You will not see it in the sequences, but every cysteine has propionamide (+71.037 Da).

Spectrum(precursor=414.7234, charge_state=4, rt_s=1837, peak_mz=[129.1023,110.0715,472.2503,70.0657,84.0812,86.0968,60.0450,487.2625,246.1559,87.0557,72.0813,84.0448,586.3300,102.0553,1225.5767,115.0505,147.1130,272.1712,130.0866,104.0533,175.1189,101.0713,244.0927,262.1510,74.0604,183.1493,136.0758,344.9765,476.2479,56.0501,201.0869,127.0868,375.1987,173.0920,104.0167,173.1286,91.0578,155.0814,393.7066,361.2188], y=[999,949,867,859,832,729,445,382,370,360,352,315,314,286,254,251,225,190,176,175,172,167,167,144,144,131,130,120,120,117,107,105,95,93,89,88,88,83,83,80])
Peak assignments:
mz,ion
175.1189,y1
246.1559,y2
375.1987,y3
472.2503,y4
129.1023,b2(2+)
60.0450,Imm-S
70.0657,Imm-P
74.0604,Imm-T
84.0448,Imm-E-18
84.0812,Imm-K-17
86.0968,Imm-L/I
87.0557,Imm-N
101.0713,Imm-Q
102.0553,Imm-E
Likeliest peptide: KKEPAITSQNSPEAR
ID confidence: fairly high, 90%
Mods: none; Monoisotopic mass: 1654.8638 Da; Precursor mass error: +0.4 ppm; Explained intensity: 57%; Protein: Transcription elongation factor A protein 1 (TCEA1, P23193); Organism: Homo sapiens; Residues whose order the peaks leave open: E3-S11

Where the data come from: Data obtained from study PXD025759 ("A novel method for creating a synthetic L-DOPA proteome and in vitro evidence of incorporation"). This sample is of Homo sapiens origin. Proteins were digested with trypsin. Recorded on Q Exactive.